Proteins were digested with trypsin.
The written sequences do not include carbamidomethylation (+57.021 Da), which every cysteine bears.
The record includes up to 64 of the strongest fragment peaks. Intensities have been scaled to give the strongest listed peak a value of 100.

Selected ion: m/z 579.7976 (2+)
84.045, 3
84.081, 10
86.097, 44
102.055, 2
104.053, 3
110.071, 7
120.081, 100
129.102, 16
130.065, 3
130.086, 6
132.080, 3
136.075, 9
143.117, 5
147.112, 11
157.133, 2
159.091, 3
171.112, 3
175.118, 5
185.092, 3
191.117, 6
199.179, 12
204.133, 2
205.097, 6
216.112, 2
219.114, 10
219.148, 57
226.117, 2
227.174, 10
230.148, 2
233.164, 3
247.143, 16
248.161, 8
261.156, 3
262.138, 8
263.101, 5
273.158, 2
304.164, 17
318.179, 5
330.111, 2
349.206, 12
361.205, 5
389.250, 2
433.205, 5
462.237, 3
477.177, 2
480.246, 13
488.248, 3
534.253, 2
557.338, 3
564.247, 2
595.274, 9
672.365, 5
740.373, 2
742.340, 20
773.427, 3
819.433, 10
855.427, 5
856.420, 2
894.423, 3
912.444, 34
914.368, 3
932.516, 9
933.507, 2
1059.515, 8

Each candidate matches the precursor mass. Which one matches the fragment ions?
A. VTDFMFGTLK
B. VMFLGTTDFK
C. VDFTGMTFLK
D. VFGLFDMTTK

It's D: VFGLFDMTTK.

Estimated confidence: firm
Annotation:
mz,ion
84.081,K-NH3 immonium
86.097,L/I immonium
104.053,M immonium
120.081,F immonium
129.102,y1-H2O
130.086,y1-NH3
143.117,internal GL-CO
147.112,y1
171.112,internal GL
205.097,internal FG
219.148,a2
230.148,y2-H2O
247.143,b2
248.161,y2
263.101,internal FD
304.164,b3
318.179,internal FGL
349.206,y3
433.205,internal GLFD
462.237,y4-H2O
480.246,y4
595.274,y5
742.340,y6
855.427,y7
912.444,y8
1059.515,y9